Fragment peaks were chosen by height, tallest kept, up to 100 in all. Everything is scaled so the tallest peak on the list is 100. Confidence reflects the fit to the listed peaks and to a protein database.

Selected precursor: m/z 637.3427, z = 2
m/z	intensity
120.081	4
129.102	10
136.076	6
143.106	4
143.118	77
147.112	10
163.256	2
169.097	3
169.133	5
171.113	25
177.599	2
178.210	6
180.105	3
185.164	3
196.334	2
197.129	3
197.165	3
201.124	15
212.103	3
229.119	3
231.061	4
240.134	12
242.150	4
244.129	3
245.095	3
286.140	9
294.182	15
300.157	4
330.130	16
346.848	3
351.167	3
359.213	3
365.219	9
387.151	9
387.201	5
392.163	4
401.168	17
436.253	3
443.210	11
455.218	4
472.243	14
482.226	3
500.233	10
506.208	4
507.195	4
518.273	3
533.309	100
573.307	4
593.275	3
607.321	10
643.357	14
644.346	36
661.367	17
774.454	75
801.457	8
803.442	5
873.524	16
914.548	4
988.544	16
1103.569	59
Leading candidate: GIDDVIQPAAFK (secure, 99%)
PTMs: none; Bond coverage: 10 of 11; Source protein: Uncharacterized protein LOC113499326 isoform X1 (LOC113499326, A0A7E5W4K7); Stretches of unproven order: G1-I2
Peaks accounted for:
147.112	y1 +K
294.182	y2 +F
365.219	y3 +A
436.253	y4 +A
533.309	y5 +P
661.367	y6 +Q
774.454	y7 +I
873.524	y8 +V
988.544	y9 +D
1103.569	y10 +D
171.113	b2 +GI
286.140	b3 +D
401.168	b4 +D
500.233	b5 +V
129.102	y1-H2O
644.346	y6-NH3
482.226	b5-H2O
143.118	a2
472.243	a5
169.097	int PA
201.124	int ID-CO
229.119	int ID
231.061	int DD
240.134	int PAA
242.150	int IQ
330.130	int DDV
387.201	int PAAF
120.081	F immonium

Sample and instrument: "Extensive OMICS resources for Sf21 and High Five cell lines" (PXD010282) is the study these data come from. Species listed for the study: Spodoptera frugiperda and Trichoplusia ni. The sample: strain: High Five; material: cells; extract: tryptic peptides, high pH reversed-phase prefractionated; method: MaxQuant Andromeda peak list, HCD FTMS. The digesting enzyme was trypsin. Fragments with a clear isotope pattern were recalculated as singly charged ions.